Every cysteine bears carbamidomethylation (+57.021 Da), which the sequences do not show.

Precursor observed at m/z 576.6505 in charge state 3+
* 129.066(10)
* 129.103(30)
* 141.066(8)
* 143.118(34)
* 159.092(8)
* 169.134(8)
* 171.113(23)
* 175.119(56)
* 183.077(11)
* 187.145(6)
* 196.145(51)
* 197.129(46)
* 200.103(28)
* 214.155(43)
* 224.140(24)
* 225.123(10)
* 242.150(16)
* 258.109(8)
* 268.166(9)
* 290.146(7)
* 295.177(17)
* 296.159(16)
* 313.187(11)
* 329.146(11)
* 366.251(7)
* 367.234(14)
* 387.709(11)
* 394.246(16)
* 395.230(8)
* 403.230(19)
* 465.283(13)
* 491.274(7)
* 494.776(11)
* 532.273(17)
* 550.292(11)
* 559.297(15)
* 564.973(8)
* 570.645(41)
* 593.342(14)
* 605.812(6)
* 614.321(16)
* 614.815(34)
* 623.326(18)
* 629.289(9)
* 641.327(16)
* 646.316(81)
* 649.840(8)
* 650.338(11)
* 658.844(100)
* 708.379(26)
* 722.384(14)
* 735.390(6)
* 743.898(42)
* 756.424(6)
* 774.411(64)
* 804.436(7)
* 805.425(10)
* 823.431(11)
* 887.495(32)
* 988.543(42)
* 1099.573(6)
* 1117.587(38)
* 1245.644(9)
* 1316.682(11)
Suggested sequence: QLAVAQQ(+0.98)TLKNELDR - secure, 99%
Modified residues: deamidation on Q7 | Calculated mass: 1726.9214 Da | Intensity explained: 80% | Bond coverage: 13 of 14 | Taxon: Homo sapiens
Ions assigned:
ion	m/z
int(AV-CO)	143.118
int(AV)	171.113
y1	175.119
int(AQ)	200.103
a2	214.155
b2-H2O	224.140
b2-NH3	225.123
b2	242.150
int(QQ(+0.98))	258.109
y2	290.146
b3-H2O	295.177
b3-NH3	296.159
b3	313.187
int(AQQ(+0.98))	329.146
y6(2+)	387.709
b4-H2O	394.246
b4-NH3	395.230
y3	403.230
b5-H2O	465.283
y8(2+)	494.776
y4	532.273
y9-H2O(2+)	550.292
y9(2+)	559.297
precursor-H2O(3+)	570.645
b6-H2O	593.342
y10-H2O(2+)	614.321
y10-NH3(2+)	614.815
y10(2+)	623.326
y5-NH3	629.289
y5	646.316
y11-H2O(2+)	649.840
y11-H2O(2+) isotope	650.338
y11(2+)	658.844
y12(2+)	708.379
b7-H2O	722.384
y13-NH3(2+)	735.390
y13(2+)	743.898
y6	774.411
b8-H2O	823.431
y7	887.495
y8	988.543
y9-H2O	1099.573
y9	1117.587
y10	1245.644
y11	1316.682

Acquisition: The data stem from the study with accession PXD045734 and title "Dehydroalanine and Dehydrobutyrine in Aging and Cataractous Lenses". The sample comes from Homo sapiens. Protein cleavage by trypsin. Acquisition details: instrument Q Exactive, fragmentation HCD.